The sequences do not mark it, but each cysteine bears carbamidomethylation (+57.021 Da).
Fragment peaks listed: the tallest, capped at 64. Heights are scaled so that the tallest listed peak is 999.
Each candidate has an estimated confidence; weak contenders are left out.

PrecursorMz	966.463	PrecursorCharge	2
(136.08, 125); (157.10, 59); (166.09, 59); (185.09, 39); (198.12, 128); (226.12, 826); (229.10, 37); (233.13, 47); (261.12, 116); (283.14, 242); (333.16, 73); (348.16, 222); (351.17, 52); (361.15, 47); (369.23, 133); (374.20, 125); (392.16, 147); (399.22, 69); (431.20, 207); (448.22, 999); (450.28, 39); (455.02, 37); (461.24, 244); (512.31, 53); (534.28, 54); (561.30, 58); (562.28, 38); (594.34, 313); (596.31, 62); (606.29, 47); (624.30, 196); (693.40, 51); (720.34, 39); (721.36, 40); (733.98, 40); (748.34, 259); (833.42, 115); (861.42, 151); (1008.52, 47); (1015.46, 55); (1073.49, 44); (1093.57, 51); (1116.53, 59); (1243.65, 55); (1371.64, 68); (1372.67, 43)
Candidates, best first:
- SPYLYPMYGLGELPQGF, probability 99%
Theoretical neutral mass: 1930.9175 Da | Explained intensity: 69% | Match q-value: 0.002 | Observed mass: 1930.911 Da | Termini: one end was not made by the enzyme
Peak annotations: 136.08 imm. Y, 157.10 a2, 166.09 y1, 185.09 b2, 198.12 int PQ-CO, 226.12 int PQ, 229.10 int PM, 233.13 int PY-CO, 261.12 int PY, 283.14 int PQG, 333.16 y3-H2O, 348.16 b3, 351.17 y3, 392.16 int YPM, 431.20 y4-NH3, 448.22 y4, 461.24 b4, 561.30 y5, 596.31 a5, 606.29 b5-H2O, 624.30 b5, 721.36 b6, 1015.46 b8, 1371.64 b12

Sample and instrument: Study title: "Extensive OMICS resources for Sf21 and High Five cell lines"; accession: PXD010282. The study's record names Spodoptera frugiperda and Trichoplusia ni. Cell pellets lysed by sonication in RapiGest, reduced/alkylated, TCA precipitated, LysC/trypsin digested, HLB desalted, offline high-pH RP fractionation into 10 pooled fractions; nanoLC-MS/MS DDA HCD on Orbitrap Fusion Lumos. Sample conditions: strain: High Five; material: cells; extract: tryptic peptides, high pH reversed-phase prefractionated; method: MaxQuant Andromeda peak list, HCD FTMS. Proteolytic enzyme: trypsin. Note that fragments of known charge are reported as if singly charged.